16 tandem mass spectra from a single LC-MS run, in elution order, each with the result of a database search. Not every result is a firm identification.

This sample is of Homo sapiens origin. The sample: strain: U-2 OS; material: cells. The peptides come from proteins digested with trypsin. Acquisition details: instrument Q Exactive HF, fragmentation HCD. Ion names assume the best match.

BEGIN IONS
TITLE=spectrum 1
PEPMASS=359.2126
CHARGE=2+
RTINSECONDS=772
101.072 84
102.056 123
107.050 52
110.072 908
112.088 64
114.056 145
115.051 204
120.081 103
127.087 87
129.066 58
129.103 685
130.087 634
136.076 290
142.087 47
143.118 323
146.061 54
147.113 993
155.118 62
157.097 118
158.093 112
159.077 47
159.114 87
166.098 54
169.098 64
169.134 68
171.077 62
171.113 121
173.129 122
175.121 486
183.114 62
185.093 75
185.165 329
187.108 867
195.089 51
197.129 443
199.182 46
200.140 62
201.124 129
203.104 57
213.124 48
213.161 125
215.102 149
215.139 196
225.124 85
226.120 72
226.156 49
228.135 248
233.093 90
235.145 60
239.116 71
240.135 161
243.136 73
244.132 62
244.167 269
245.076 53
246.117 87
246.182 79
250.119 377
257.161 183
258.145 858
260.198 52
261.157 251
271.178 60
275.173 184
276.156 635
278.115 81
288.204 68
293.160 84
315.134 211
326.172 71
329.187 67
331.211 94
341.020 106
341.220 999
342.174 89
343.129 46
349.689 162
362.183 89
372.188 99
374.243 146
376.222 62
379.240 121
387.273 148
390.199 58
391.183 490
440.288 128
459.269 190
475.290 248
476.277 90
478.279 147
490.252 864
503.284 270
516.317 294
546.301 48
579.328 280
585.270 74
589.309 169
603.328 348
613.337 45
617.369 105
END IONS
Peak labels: no assignments
Possible peptides: no confident match

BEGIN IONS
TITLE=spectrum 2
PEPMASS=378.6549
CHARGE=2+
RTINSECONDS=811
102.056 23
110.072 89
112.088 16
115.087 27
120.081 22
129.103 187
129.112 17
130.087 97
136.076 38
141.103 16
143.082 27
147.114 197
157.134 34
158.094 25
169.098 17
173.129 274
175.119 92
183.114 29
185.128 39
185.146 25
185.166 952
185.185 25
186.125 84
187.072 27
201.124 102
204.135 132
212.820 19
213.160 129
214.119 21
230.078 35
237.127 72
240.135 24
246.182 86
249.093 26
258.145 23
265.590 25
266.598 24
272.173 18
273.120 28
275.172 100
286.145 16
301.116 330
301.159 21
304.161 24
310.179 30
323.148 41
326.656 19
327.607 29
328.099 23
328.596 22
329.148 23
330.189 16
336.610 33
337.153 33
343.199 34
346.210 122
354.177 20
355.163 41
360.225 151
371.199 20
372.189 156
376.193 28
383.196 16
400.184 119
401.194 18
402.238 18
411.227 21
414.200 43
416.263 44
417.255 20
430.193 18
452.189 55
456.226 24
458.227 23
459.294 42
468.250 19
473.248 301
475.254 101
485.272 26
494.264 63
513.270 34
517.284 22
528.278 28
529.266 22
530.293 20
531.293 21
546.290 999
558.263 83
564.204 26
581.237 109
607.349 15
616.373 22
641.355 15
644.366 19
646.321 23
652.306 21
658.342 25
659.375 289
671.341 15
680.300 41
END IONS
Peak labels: no assignments
Possible peptides: no peptide assigned

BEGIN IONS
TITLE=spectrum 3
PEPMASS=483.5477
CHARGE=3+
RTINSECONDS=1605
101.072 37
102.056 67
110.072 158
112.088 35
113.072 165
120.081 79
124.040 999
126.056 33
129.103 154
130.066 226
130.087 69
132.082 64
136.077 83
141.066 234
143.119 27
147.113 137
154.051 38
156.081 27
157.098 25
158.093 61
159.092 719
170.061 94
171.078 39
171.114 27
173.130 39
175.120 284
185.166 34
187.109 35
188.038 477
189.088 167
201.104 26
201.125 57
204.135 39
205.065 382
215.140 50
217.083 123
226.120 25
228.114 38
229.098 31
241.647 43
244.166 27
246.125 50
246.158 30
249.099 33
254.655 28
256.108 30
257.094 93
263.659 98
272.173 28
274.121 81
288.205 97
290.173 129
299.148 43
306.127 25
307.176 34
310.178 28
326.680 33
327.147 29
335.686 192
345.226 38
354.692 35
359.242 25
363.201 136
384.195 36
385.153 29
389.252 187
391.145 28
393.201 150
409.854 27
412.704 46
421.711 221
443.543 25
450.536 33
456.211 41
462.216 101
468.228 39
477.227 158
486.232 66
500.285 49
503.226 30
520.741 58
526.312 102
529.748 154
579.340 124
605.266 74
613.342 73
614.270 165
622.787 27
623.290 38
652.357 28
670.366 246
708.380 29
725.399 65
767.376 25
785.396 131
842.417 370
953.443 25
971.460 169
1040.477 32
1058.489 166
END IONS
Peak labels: no assignments
Possible peptides: none found

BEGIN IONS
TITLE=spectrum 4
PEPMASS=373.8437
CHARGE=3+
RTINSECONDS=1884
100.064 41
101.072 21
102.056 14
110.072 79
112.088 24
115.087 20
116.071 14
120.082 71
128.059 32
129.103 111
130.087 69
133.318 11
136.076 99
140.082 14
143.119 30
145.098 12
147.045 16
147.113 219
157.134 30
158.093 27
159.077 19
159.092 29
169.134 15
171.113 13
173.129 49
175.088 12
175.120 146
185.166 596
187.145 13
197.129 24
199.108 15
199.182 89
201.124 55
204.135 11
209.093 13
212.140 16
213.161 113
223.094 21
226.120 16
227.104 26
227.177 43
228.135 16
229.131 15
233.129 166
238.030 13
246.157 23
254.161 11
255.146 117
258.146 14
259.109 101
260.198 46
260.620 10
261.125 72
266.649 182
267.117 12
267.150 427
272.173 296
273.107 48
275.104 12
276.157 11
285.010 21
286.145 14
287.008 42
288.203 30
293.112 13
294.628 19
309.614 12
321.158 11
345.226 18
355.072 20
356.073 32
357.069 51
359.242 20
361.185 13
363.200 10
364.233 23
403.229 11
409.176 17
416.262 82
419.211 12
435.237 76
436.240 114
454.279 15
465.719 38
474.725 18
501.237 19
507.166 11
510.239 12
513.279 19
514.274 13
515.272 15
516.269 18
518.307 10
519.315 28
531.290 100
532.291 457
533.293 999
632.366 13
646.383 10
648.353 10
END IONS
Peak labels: no assignments
Possible peptides: none found

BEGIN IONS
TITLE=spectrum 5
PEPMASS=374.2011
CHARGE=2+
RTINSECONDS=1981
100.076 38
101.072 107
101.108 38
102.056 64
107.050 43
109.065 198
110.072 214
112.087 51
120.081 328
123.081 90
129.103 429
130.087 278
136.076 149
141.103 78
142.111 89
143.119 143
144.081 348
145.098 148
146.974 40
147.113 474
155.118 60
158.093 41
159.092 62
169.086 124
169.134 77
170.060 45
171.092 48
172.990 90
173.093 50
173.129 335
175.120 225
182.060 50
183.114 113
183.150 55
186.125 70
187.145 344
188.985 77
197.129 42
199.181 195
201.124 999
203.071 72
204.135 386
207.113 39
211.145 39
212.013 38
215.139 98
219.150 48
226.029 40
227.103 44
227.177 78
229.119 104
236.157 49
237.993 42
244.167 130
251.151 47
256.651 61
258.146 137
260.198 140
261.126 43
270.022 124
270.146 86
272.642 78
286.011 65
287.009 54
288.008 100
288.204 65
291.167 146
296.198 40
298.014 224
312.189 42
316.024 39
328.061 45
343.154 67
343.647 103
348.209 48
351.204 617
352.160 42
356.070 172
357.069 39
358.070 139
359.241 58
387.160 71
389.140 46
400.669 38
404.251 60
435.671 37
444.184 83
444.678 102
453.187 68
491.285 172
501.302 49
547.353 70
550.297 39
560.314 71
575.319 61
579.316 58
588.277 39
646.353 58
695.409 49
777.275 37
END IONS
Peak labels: no assignments
Possible peptides: unassigned

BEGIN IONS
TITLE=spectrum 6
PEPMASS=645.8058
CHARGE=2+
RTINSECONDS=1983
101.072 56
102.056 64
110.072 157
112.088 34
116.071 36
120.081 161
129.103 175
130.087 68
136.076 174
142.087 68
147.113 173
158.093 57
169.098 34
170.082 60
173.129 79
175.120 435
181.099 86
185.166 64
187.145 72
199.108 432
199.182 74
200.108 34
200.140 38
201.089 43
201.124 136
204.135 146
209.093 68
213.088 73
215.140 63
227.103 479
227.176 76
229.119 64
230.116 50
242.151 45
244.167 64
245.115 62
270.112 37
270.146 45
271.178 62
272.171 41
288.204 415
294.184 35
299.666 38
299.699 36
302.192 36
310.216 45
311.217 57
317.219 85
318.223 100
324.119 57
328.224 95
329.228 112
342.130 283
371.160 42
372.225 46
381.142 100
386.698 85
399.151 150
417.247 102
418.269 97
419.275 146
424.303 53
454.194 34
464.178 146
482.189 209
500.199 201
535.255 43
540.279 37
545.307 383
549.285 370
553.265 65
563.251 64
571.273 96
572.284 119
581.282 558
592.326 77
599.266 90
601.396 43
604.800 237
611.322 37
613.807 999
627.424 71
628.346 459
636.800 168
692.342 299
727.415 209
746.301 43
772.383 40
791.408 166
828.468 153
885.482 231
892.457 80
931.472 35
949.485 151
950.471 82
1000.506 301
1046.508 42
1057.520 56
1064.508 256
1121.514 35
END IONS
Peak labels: no assignments
Possible peptides: no reliable match

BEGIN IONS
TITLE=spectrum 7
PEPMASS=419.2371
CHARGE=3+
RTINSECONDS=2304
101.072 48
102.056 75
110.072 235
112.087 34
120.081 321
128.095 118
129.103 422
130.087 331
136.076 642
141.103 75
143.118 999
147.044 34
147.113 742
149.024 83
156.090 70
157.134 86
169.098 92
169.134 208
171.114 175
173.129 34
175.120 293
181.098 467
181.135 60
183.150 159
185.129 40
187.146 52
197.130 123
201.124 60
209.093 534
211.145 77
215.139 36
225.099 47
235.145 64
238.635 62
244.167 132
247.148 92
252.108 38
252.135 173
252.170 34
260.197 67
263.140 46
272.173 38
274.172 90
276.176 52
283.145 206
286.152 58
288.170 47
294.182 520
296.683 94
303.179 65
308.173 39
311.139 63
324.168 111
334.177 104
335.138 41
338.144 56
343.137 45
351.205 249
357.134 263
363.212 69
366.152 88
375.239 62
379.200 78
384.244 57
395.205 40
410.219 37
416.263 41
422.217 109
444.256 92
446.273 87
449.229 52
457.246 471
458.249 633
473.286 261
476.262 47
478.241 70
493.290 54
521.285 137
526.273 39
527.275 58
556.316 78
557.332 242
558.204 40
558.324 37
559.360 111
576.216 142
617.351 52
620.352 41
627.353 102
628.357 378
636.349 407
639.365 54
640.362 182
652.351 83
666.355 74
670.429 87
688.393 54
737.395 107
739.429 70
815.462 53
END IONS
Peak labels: 175.120 = y1 | 303.179 = y2 | 416.263 = y3 | 473.286 = y4 | 636.349 = y5 | 171.114 = b2 | 308.173 = b3 | 422.217 = b4 | 521.285 = b5 | 620.352 = b6 | 286.152 = y2-NH3 | 143.118 = a2 | 493.290 = a5 | 334.177 = internal-YGI | 101.072 = Q immonium | 110.072 = H immonium | 112.087 = R-NH3 immonium | 136.076 = Y immonium
Possible peptides:
* GLHNVVYGIQR: 99%

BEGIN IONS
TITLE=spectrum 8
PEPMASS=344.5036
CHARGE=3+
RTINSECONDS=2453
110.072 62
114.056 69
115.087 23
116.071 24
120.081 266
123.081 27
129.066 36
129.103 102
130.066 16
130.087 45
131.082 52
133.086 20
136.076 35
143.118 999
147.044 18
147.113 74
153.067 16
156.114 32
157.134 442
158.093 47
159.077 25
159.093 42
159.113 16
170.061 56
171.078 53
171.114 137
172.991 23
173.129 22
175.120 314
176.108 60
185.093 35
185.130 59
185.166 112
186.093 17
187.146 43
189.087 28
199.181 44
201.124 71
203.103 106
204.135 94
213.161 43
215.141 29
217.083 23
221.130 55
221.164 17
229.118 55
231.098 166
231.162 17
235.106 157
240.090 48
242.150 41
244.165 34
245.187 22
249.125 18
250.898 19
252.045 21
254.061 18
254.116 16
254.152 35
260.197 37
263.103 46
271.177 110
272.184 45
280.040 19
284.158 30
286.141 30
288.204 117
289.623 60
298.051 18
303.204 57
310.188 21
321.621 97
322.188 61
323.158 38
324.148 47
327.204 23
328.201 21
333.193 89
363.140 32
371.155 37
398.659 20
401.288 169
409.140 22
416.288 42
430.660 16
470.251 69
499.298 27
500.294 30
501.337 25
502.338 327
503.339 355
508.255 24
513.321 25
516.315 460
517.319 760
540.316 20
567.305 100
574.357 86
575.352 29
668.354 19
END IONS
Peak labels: 147.113 = y1 | 333.193 = y2 | 470.251 = y3 | 567.305 = y4 | 284.158 = y4++ | 668.354 = y5 | 217.083 = b2 | 129.103 = y1-H2O | 130.087 = y1-NH3 | 189.087 = a2 | 110.072 = H immonium | 120.081 = F immonium | 159.093 = W immonium
Possible peptides:
* TDFTPHWK: 80%
* anything else: 20%

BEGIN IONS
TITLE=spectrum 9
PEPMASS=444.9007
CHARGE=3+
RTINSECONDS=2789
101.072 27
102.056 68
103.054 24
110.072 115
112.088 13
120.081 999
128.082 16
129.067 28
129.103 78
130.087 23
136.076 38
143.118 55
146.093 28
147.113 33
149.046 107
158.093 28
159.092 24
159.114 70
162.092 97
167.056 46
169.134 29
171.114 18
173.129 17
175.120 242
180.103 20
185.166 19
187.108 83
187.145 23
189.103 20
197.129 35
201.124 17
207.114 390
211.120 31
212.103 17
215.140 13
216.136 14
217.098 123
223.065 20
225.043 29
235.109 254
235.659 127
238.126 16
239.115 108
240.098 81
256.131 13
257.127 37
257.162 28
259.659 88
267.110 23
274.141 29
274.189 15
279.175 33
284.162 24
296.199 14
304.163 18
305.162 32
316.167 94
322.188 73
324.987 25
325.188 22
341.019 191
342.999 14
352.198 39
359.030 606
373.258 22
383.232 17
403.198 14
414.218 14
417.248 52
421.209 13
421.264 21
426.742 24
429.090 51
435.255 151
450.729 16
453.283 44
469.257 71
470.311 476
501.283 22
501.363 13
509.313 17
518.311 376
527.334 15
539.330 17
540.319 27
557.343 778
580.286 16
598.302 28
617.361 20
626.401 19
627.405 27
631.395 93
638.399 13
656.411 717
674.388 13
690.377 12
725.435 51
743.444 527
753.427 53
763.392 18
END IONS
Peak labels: no assignments
Possible peptides: not identified
Seems to contain ions of: FSVSPVVR, charge 2, m/z 445.76; its peaks: 175.120 = y1 | 235.109 = b2 | 274.189 = y2 | 373.258 = y3 | 421.209 = b4 | 470.311 = y4 | 557.343 = y5 | 656.411 = y6 | 743.444 = y7

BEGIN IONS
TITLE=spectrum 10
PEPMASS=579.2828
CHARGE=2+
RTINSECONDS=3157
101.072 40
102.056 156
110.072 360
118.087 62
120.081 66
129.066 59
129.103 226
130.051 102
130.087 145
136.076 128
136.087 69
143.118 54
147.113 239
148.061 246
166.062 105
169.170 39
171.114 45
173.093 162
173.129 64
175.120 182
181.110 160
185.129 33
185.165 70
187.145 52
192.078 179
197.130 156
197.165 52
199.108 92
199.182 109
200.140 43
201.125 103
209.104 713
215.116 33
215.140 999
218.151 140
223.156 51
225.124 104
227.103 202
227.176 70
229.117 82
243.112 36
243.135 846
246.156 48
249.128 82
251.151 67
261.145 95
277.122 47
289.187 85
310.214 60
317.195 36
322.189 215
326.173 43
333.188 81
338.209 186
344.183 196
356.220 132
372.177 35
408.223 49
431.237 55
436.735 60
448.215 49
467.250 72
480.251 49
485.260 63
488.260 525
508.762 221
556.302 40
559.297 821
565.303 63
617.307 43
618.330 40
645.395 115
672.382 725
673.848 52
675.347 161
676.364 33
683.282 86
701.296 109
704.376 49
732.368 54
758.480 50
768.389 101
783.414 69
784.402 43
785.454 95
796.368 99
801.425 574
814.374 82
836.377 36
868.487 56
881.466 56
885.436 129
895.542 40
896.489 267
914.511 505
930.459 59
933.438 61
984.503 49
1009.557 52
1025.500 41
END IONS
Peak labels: 118.087 = y1 | 344.183 = y3 | 201.125 = b2 | 701.296 = b6 | 814.374 = b7 | 229.117 = y2-H2O | 326.173 = y3-H2O | 683.282 = b6-H2O | 796.368 = b7-H2O | 173.129 = a2 | 102.056 = E immonium | 110.072 = H immonium
Possible peptides:
* SLM[+15.9949]DHTIPEV: 30%
* anything else: 70%
Another precursor seems to contribute: AHLLADM[+15.9949]AHISGLVAAK, charge 3, m/z 578.65; its peaks: 147.113 = y1 | 209.104 = b2 | 218.151 = y2 | 289.187 = y3 | 322.189 = b3 | 645.395 = y7 | 758.480 = y8 | 895.542 = y9

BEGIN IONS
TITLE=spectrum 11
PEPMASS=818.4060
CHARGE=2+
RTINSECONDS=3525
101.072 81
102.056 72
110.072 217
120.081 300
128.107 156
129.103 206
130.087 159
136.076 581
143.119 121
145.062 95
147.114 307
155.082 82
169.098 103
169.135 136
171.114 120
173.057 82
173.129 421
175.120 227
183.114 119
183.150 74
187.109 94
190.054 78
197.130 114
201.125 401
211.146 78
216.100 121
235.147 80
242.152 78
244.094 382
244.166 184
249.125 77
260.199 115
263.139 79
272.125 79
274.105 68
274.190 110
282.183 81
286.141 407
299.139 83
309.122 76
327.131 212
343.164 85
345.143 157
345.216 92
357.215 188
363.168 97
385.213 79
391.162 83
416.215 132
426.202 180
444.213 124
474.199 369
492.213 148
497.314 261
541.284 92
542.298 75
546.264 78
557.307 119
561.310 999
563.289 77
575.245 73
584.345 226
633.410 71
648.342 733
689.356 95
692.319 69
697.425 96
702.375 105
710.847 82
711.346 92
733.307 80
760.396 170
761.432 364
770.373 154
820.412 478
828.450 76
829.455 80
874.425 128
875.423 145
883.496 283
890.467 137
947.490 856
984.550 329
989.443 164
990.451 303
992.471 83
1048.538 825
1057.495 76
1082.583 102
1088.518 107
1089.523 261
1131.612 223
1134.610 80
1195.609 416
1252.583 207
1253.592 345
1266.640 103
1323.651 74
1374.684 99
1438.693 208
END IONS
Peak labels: no assignments
Possible peptides: no confident match

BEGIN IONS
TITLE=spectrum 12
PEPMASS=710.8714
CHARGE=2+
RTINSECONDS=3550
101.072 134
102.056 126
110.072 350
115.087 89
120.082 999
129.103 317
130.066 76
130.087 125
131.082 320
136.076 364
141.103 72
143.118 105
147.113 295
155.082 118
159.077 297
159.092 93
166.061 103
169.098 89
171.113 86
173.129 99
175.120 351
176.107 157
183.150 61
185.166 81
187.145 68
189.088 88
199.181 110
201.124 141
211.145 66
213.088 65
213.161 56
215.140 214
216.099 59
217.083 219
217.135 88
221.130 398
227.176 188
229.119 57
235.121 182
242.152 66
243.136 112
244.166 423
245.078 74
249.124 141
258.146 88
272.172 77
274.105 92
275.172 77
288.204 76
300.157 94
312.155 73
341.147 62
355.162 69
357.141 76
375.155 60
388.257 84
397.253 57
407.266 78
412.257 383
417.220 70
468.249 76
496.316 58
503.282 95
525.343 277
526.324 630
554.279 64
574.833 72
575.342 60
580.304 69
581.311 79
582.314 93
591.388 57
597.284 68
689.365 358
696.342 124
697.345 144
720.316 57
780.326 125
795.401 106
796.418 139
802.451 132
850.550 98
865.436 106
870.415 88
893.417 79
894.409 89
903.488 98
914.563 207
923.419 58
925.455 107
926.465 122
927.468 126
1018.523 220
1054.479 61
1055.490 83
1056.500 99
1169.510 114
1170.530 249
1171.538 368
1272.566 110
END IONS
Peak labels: no assignments
Possible peptides: no confident match

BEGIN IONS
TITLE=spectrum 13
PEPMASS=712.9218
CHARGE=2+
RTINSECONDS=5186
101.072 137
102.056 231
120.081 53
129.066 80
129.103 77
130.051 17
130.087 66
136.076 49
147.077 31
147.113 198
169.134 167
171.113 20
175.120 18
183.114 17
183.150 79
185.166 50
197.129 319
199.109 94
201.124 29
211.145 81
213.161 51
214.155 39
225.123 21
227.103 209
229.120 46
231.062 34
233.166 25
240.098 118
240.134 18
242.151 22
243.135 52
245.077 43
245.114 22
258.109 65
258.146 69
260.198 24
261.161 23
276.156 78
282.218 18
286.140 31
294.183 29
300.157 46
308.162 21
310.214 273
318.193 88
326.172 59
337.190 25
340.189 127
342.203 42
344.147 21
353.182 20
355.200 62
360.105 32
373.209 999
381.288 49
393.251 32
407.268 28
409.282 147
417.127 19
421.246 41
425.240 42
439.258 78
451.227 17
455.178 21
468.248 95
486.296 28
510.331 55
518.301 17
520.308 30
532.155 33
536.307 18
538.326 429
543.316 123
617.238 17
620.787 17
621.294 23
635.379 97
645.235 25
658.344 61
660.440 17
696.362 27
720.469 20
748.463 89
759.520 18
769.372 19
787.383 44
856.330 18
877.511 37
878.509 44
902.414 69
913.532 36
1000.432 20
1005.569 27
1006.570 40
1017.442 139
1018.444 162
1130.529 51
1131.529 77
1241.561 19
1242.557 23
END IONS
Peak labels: no assignments
Possible peptides: no confident match

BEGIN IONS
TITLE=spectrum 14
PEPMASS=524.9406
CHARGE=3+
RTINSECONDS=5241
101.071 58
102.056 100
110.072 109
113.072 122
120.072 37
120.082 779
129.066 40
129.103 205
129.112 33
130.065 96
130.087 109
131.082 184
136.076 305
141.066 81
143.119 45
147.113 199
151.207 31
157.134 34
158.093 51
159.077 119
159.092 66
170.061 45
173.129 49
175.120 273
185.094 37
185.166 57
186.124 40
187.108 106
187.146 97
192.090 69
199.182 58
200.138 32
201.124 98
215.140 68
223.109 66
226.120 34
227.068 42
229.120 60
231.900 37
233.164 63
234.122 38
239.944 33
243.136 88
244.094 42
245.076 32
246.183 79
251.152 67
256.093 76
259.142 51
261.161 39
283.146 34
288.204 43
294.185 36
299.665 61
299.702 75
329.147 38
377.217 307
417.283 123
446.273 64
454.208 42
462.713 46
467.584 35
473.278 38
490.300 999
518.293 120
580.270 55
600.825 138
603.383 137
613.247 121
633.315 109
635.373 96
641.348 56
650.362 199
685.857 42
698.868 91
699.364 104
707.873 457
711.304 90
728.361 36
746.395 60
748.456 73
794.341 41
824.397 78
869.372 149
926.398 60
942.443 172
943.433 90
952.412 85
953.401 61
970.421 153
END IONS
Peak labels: no assignments
Possible peptides: unassigned

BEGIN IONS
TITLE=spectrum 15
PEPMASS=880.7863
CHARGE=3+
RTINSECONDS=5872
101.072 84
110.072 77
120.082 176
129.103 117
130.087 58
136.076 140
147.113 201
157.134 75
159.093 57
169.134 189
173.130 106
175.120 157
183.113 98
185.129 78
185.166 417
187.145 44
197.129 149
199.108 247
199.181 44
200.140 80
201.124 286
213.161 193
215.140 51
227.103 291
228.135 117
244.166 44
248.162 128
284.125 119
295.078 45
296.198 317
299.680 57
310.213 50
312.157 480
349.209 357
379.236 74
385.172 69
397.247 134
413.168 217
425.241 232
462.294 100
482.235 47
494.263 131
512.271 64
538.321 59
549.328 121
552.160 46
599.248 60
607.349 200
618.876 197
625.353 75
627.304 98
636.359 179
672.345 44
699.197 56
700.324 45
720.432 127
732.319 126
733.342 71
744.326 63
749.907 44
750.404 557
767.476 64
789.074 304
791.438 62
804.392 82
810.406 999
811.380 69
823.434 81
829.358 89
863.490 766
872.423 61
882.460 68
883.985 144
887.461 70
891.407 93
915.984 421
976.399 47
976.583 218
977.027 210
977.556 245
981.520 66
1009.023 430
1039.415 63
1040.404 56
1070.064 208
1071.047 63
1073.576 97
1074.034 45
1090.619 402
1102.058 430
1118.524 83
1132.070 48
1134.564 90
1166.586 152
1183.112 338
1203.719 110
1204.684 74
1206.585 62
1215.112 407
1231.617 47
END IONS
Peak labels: no assignments
Possible peptides: not identified

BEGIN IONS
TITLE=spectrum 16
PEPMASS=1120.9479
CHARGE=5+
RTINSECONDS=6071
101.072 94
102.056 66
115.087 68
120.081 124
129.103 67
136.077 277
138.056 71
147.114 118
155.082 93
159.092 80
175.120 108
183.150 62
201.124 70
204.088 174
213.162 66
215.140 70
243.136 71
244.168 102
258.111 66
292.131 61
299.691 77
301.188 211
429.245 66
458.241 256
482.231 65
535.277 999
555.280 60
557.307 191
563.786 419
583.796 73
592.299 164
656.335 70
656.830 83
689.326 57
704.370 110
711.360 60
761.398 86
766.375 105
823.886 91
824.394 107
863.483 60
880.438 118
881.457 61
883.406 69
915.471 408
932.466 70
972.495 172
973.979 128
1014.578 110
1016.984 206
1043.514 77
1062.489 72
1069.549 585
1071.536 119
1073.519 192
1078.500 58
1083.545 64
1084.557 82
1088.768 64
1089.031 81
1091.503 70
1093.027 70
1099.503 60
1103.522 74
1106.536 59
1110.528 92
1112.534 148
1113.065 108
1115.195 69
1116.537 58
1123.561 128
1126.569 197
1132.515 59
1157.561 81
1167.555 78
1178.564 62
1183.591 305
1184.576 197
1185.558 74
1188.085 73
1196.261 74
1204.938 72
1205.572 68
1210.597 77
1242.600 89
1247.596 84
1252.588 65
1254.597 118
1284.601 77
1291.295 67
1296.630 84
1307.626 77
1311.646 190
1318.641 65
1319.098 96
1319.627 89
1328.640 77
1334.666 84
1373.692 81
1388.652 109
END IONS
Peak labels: no assignments
Possible peptides: no confident match